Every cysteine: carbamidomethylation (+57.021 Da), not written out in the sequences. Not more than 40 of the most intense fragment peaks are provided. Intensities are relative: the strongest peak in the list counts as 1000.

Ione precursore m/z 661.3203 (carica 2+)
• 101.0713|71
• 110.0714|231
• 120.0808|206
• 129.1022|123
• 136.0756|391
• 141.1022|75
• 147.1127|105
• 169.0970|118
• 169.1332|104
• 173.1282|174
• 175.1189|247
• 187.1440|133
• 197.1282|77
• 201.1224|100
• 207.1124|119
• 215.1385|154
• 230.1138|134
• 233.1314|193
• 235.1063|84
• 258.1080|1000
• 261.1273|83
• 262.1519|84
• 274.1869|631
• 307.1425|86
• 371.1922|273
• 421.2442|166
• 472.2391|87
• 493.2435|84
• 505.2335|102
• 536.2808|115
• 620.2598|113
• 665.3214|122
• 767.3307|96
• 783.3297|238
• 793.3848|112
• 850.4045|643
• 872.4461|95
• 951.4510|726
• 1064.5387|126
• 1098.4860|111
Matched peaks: 258.11 b2; 951.45 y8; 850.40 y7; 274.19 y2; 371.19 b3; 175.12 y1; 120.08 imm. F; 215.14 int LT; 230.11 a2; 187.14 int LT-CO; 1064.54 y9; 665.32 y5; 536.28 y4; 793.38 y6; 472.24 b4; 197.13 int LT-H2O; 101.07 imm. Q
Rank 1: [Carbamyl]-DVLTGQEFDVR
Certainty: very high
Alternatives: nothing close
Theoretical neutral mass: 1320.6310 Da; Share of listed intensity explained: 61%; Taxon: Homo sapiens; Residues whose order the peaks leave open: D1-V2, F8-D9

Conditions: The sample material stems from Homo sapiens. Conditions of this sample: material: high-grade serous ovarian tumour tissue; clinical group: high-grade serous ovarian cancer. Protease: trypsin. Note that fragmentation was by HCD.